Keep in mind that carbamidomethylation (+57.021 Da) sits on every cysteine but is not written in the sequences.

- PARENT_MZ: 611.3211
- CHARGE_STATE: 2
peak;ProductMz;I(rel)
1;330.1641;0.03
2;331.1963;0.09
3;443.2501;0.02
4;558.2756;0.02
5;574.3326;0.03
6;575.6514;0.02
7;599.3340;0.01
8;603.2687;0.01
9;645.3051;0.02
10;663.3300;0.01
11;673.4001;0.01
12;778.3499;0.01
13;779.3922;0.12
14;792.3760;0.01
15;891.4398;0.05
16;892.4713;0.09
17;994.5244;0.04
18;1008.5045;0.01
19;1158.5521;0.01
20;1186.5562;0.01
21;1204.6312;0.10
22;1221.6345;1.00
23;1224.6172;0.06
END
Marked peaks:
- b2, 330.1641
- y3, 331.1963
- b3, 443.2501
- b4, 558.2756
- b5, 645.3051
- y7, 779.3922
- b6, 792.3760
- b7, 891.4398
- y8, 892.4713
- p, 1221.6345
Hits:
1) K[hydroxyisobutyryl]DIDSFVPSK (0.90)
Modified residues: hydroxyisobutyrylation on K1
Precursor error: -1.0 ppm
Matched intensity: 81%
Bond coverage: 6 of 9
Protein match: Dihydrolipoyllysine-residue acetyltransferase component of pyruvate dehydrogenase complex, mitochondrial (Dlat, Q8BMF4)
Position in protein: 382-391
Order not fixed by the main ion series: K1-D2, P8-K10

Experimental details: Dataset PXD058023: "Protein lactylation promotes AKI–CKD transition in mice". Source organism: Mus musculus. Conditions of this sample: material: kidney. The proteins underwent trypsin digestion. Tandem mass spectra were obtained on timsTOF Pro. Fragment m/z values are singly charged equivalents where a charge could be assigned, and as recorded otherwise.